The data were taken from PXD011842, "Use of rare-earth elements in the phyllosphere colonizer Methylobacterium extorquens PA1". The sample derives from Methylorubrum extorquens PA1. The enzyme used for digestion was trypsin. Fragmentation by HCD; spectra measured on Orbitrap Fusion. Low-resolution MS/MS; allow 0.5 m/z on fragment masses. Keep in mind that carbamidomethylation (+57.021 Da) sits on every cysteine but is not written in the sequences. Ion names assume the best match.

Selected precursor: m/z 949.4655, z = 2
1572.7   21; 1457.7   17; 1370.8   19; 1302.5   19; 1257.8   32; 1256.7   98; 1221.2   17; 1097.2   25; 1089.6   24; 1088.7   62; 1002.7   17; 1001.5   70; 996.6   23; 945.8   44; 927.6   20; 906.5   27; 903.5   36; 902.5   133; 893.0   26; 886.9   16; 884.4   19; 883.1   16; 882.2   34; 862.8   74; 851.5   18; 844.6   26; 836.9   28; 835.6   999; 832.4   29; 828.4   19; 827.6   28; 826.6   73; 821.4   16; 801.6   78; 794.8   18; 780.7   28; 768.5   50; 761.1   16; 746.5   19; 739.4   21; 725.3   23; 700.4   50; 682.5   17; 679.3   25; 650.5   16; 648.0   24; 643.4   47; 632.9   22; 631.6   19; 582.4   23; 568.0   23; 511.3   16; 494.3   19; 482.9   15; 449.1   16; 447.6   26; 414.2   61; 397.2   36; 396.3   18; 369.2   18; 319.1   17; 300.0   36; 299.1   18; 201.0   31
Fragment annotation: y17++ 835.6, y9+ 902.5, y13+ 1256.7, y8+ 801.6, y10+ 1001.5, y11+ 1088.7, y7+ 700.4, y6+ 643.4, y9+ M+1 903.5, y13+ M+1 1257.8, a2+ 201.0, y11+ M+1 1089.6, b10+ 996.6, b7+ 739.4, y16+ 1572.7, y10+ M+1 1002.7
Likeliest peptide: DLPN[+0.9840]SNPASVTTGPVQGSR, probable
Calculated mass: 1896.9177 Da
Precursor error: -0.7 ppm
Share of listed intensity explained: 59%
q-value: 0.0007
From protein: Phosphomethylpyrimidine synthase (thiC, A0AAX3WLL3)
Location: 9-27
Precursor neutral mass: 1896.916 Da
Residues the ladder does not order: D1-L2, N4-N6, P14-R19